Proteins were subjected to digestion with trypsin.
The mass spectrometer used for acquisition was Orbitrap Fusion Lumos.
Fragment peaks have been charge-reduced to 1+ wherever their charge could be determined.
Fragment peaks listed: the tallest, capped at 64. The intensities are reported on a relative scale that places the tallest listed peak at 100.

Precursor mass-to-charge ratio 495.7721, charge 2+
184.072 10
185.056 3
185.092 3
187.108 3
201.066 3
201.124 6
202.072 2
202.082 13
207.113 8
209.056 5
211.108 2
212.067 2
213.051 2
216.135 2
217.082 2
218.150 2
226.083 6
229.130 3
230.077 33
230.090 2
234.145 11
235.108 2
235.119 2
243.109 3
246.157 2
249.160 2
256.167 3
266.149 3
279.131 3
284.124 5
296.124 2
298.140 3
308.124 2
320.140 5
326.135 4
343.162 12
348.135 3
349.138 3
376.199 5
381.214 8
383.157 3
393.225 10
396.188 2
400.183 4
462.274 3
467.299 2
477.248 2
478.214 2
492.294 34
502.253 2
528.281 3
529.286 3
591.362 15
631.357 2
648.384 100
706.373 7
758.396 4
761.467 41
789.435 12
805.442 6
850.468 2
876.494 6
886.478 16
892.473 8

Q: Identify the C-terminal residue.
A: R, that is, arginine.

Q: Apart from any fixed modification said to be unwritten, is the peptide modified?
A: None.

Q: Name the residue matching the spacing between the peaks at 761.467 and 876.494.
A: A difference of 115.027 is observed; it matches aspartate (D), residue mass 115.027.

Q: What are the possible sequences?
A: NDLGVVFAR, probability 99%

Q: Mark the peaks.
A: {"a2+": 202.082, "b2-H2O+": 212.067, "b2-NH3+": 213.051, "y2-NH3+": 229.130, "b2+": 230.077, "y2+": 246.157, "int. GVV": 256.167, "b3-NH3+": 326.135, "b3+": 343.162, "y3-NH3+": 376.199, "b4-NH3+": 383.157, "y3+": 393.225, "b4+": 400.183, "y4+": 492.294, "y5+": 591.362, "y6-NH3+": 631.357, "y6+": 648.384, "y7+": 761.467, "y8+": 876.494}

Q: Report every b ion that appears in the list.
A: b2, b3 and b4.

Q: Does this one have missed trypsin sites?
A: No missed cleavages.

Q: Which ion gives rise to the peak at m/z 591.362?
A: m/z 591.362 is identified as y5+, representing the last 5 residues (VVFAR), charge 1+.